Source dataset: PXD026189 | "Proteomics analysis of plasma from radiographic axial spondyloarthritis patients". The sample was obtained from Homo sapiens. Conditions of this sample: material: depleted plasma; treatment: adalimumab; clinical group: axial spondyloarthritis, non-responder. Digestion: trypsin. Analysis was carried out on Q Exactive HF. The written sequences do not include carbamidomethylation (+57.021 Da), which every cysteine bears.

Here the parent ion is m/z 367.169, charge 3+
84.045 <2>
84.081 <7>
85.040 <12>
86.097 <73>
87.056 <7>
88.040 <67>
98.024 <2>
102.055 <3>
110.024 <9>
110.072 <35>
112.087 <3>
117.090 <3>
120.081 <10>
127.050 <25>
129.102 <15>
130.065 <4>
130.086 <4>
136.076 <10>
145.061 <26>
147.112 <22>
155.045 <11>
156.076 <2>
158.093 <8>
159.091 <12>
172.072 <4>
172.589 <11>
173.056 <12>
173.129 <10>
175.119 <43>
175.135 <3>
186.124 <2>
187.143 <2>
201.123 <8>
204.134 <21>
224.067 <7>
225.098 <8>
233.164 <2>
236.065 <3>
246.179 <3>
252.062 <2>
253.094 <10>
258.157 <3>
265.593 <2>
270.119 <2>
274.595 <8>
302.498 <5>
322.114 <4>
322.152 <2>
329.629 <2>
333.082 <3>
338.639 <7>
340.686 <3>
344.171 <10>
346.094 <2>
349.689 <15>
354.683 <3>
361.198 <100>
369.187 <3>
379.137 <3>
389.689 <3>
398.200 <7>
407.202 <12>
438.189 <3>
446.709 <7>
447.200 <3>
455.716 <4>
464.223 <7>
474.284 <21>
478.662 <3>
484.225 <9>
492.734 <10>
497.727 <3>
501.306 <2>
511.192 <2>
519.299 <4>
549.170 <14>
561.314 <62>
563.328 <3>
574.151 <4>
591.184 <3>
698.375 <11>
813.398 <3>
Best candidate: DGNDHSLWR
Conf.: 99%
Runners-up: -
Elemental formula: C46H66N16O16
Calculated monoisotopic mass: 1098.4843 Da
Bonds covered: 8 of 8
Neutral mass: 1098.485 Da
Stretches of unproven order: none
Annotation:
y1 175.119
y2 361.198
y3 474.284
y4 561.314
y5 698.375
y5++ 349.689
y6 813.398
y6++ 407.202
y7++ 464.223
y8++ 492.734
b2 173.056
y1-NH3 158.093
y2-NH3 344.171
y2-NH3++ 172.589
y5-H2O++ 340.686
y6-H2O++ 398.200
y7-NH3++ 455.716
y8-NH3++ 484.225
b2-H2O 155.045
a1 88.040
a2 145.061
internal-GN 172.072
internal-SL-CO 173.129
internal-SL 201.123
internal-HS 225.098
internal-DH 253.094
Imm-L/I 86.097
Imm-N 87.056
Imm-H 110.072
Imm-R-NH3 112.087
Imm-W 159.091